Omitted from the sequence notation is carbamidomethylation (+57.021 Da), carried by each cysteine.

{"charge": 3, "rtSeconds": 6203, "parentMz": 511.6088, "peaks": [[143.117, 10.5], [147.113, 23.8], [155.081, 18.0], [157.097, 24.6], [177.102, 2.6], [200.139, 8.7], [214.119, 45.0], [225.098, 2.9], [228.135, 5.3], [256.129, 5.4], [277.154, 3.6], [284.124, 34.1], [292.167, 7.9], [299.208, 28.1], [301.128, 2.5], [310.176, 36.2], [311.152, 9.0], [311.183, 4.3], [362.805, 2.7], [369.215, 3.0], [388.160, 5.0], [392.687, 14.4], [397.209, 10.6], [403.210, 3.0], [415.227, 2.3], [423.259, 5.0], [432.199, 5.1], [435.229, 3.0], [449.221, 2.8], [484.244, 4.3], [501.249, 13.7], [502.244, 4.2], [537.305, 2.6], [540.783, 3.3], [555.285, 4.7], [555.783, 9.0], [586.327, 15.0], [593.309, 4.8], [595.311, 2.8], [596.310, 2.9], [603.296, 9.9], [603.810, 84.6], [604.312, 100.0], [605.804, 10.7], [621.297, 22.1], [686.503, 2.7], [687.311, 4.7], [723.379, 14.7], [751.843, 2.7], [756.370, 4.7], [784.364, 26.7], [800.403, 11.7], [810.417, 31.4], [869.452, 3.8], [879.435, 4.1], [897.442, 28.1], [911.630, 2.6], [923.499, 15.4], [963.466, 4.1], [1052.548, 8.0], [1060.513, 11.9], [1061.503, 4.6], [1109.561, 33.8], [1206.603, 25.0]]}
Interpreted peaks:
y1 +K	147.113
y2 +Y	310.176
y3 +I	423.259
y4 +Y	586.327
y5 +H	723.379
y6 +S	810.417
y7 +L	923.499
y8 +E	1052.548
y9 +G	1109.561
y9²⁺	555.285
y10²⁺ +P	603.810
b2 +VG	157.097
b3 +G	214.119
b11²⁺	555.783
y2-H2O	292.167
int(PG)	155.081
int(SH)	225.098
int(GGL)	228.135
int(YI)	277.154
int(PGE)	284.124
int(HY)	301.128
int(SHY)	388.160
int(LPGE)	397.209
int(PGELS)	484.244
int(LSHY)	501.249
int(PGELSH)	621.297
y10²⁺+i	604.312
Plausible peptides:
#1 VGGLPGELSHYIYK | very strong
Calculated monoisotopic mass: 1531.8035 Da; Matched intensity: 67%

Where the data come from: Recorded for this sample: organism: Bdellovibrio bacteriovorus; material: cells; extract: whole cell extract; method: Q Exactive, HCD, 120 min gradient. The proteins had been digested by trypsin. Fragmented using HCD.